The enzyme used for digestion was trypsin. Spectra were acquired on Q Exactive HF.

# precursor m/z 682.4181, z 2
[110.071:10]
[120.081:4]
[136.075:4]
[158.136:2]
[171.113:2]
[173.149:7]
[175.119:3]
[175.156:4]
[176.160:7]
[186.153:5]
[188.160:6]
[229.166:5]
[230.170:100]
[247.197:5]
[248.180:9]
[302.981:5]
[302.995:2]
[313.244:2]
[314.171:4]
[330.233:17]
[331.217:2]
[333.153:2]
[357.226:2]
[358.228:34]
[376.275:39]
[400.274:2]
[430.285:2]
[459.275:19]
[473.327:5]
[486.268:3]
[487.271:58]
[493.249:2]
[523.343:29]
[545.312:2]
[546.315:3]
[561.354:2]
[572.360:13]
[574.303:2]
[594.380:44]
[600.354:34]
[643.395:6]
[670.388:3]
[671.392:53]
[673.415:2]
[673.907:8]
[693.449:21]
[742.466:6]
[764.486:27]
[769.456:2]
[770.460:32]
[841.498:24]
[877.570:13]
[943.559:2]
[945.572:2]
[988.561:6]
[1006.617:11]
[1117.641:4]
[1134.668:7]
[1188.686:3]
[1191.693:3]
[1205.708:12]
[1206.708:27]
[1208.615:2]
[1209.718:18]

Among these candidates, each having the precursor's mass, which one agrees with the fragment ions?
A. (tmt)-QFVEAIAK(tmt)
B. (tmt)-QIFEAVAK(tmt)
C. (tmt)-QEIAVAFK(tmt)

Answer: C
A count of matched b and y ions gives 4 for A, 4 for B and 14 for C.

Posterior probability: 0.99
Assigned peaks: 230.170 whole tag; 487.271 b2; 671.392 b4; 594.380 y3; 376.275 y1; 358.228 b1; 600.354 b3; 770.460 b5; 523.343 y2; 764.486 y5; 841.498 b6; 693.449 y4; 459.275 a2; 330.233 a1; 572.360 a3; 877.570 y6; 1006.617 y7; 673.907 prec-NH3 2+; 988.561 b7; 742.466 a5; 643.395 a4; 120.081 imm F; 314.171 int EIA; 673.415 prec-H2O 2+; 171.113 int AV